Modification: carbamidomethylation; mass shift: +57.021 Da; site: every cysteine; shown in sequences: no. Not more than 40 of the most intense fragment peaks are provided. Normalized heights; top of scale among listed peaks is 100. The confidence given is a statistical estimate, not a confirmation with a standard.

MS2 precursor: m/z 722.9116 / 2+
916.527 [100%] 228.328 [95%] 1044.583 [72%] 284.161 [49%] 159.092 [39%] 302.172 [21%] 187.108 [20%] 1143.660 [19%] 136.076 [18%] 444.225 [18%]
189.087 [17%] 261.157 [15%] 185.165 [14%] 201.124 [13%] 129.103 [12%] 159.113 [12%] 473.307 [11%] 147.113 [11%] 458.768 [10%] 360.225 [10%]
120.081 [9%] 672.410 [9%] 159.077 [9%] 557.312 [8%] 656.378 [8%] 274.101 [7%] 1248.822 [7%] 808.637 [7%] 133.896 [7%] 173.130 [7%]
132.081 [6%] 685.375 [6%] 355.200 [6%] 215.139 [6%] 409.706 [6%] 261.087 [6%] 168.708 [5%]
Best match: TSIVGAPFAQIVGGK, probability 0.99
Formula: C66H109N17O19 | Calculated monoisotopic mass: 1443.8086 Da | Precursor error: +0.1 ppm | Explained intensity: 63% | Cleavages seen: 9 of 14 | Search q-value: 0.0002
Interpreted peaks: 147.113 is y(1); 261.157 is y(3); 360.225 is y(4); 473.307 is y(5); 672.410 is y(7); 916.527 is y(9); 458.768 is y(9)^2+; 1044.583 is y(11); 1143.660 is y(12); 189.087 is b(2); 302.172 is b(3); 129.103 is y(1)-18; 187.108 is y(2)-17; 284.161 is b(3)-18; 173.130 is int. SI-28; 201.124 is int. SI; 444.225 is int. PFAQ; 557.312 is int. PFAQI; 656.378 is int. PFAQIV; 120.081 is Imm-F

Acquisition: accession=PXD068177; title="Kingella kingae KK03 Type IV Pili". The sample was obtained from Kingella kingae PYKK081. Experimental condition: strain: KK03; genotype: wild type; material: purified type IV pili; medium: chocolate agar. Peptides were produced with trypsin as the protease. Instrument for these spectra: Orbitrap Exploris 480.